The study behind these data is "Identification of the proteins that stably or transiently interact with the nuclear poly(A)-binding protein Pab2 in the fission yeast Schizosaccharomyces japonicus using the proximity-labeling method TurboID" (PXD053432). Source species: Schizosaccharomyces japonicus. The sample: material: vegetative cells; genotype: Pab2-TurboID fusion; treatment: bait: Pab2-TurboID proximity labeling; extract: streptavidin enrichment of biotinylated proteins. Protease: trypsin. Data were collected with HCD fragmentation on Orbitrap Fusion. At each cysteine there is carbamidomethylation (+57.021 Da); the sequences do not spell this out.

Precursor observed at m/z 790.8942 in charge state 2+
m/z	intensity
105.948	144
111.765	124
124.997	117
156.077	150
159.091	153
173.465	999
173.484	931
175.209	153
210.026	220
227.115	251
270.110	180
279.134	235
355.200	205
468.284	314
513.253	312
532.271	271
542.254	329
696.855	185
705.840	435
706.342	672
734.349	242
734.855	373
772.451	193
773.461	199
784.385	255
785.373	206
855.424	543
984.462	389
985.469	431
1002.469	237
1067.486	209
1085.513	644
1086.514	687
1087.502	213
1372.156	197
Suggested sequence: IGPDLTEAEISDIAH
Confidence in the match: high
Not ruled out: n/a
Modifications: none; Formula: C68H109N17O26; Theoretical neutral mass: 1579.7730 Da; Bond coverage: 9 of 14; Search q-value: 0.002; Protein match: Dihydroorotate dehydrogenase (quinone), mitochondrial (ura3, B6JXQ5); Species: Schizosaccharomyces japonicus; Precursor neutral mass: 1579.774 Da
Ions assigned: {"156.077": "y1", "227.115": "y2", "270.110": "internal GPD", "542.254": "y5", "705.840": "y13(2+)", "706.342": "y13(2+) 13C", "734.349": "y14(2+)", "734.855": "y14(2+) 13C", "784.385": "y7", "855.424": "y8", "984.462": "y9", "985.469": "y9 13C", "1067.486": "y10-H2O", "1085.513": "y10", "1086.514": "y10 13C"}